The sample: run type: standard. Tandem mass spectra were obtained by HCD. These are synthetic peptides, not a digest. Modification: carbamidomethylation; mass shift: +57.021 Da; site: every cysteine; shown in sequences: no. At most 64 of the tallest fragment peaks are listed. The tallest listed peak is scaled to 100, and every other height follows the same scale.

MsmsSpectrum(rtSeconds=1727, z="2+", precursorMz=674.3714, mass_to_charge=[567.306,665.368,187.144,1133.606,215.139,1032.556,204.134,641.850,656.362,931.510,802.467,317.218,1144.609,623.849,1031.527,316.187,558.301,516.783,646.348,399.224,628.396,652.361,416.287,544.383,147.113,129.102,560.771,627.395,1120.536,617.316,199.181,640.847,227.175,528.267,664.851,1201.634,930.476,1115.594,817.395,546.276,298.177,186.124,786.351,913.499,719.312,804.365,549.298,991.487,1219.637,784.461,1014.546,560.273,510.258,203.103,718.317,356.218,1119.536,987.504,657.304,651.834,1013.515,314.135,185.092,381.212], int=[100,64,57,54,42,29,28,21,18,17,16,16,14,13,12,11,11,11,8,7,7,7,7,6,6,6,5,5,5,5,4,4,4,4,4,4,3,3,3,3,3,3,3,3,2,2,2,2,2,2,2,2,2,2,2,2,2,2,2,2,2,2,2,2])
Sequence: TLTTEEEKVLGK [99%]
Mods: none; Chemical formula: C58H102N14O22; Calculated monoisotopic mass: 1346.7293 Da; Precursor mass error: -0.8 ppm; Explained intensity: 81%; Bond coverage: 10 of 11; Precursor neutral mass: 1346.728 Da; Stretches of unproven order: none
Interpreted peaks: 147.113 (y(1)) | 204.134 (y(2)) | 317.218 (y(3)) | 416.287 (y(4)) | 544.383 (y(5)) | 802.467 (y(7)) | 931.510 (y(8)) | 1032.556 (y(9)) | 516.783 (y(9)++) | 1133.606 (y(10)) | 567.306 (y(10)++) | 623.849 (y(11)++) | 215.139 (b(2)) | 316.187 (b(3)) | 546.276 (b(5)) | 804.365 (b(7)) | 1031.527 (b(9)) | 1144.609 (b(10)) | 1201.634 (b(11)) | 129.102 (y(1)-H2O) | 186.124 (y(2)-H2O) | 784.461 (y(7)-H2O) | 913.499 (y(8)-H2O) | 1014.546 (y(9)-H2O) | 1115.594 (y(10)-H2O) | 558.301 (y(10)-H2O++) | 298.177 (b(3)-H2O) | 399.224 (b(4)-H2O) | 528.267 (b(5)-H2O) | 657.304 (b(6)-H2O) | 786.351 (b(7)-H2O) | 1013.515 (b(9)-H2O) | 187.144 (a(2)) | 665.368 (precursor-H2O++) | 185.092 (int TT-H2O) | 203.103 (int TT)